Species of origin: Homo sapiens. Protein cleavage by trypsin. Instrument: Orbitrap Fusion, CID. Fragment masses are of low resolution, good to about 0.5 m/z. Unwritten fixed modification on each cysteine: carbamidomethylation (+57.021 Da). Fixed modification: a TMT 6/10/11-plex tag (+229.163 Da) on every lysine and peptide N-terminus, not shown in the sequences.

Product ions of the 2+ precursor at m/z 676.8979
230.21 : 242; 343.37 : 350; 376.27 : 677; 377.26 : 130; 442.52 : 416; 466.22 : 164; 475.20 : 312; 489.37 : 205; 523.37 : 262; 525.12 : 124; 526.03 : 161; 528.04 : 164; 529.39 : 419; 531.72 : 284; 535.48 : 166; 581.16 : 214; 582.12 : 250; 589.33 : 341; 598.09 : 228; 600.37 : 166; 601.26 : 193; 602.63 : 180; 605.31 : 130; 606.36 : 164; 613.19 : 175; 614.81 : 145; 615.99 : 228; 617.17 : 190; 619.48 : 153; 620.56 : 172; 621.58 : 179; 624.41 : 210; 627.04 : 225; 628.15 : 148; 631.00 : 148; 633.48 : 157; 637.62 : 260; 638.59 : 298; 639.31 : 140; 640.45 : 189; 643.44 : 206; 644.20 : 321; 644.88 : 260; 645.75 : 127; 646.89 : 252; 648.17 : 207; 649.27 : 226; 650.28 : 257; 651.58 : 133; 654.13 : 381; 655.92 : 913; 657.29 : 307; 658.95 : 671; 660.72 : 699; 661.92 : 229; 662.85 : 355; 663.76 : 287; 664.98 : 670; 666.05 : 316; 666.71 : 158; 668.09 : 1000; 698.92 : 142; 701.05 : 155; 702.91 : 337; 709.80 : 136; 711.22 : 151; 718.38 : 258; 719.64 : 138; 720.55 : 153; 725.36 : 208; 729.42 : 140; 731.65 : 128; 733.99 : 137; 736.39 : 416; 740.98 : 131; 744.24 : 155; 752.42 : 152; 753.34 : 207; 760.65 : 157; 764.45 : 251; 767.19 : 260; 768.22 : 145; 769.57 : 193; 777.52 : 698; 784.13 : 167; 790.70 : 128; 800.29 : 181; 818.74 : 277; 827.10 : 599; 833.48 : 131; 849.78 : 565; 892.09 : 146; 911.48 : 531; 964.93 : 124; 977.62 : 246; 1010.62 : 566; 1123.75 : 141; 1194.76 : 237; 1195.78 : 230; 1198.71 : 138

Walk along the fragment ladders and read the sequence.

The precursor at m/z 676.8979, charge 2+, has a neutral mass of 1351.781 Da.

y ions read from the C-terminal end; the starting point is water plus a proton (19.018):
y? 376.27: +357.25 = a mass that would fit K(+229.16)
y? 764.45: +388.18 = unidentified residues
y? 911.48: +147.03 = F
y? 1010.62: +99.14 = V
Subtracting the last y ion from MH+: 342.17 = L/I with the terminal +229.16

Start at 1.007 (a proton) and follow the b series from the N-terminus:
b1 343.37: +342.36 = L/I with the terminal +229.16
b2 442.52: +99.15 = V
b3 589.33: +146.81 = F
b4 736.39: +147.06 = F
b5 849.78: +113.39 = L/I
b6 977.62: +127.84 = Q
From the end of the b ladder to the whole peptide (MH+, less water): 357.16 = a mass that would fit K(+229.16)

Putting the steps together: LVFFLQ[357.25]. This is not a full sequence. L is written for L/I.

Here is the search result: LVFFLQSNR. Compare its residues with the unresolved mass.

- SNR: calculated 357.176, observed 357.25
The peptide's calculated mass is 1351.782 Da.

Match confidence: 99%
What each peak is: 376.27 -> y(3) | 764.45 -> y(6) | 911.48 -> y(7) | 1010.62 -> y(8) | 343.37 -> b(1) | 442.52 -> b(2) | 589.33 -> b(3) | 736.39 -> b(4) | 849.78 -> b(5) | 977.62 -> b(6) | 668.09 -> p-H2O++ | 377.26 -> y(3) M+1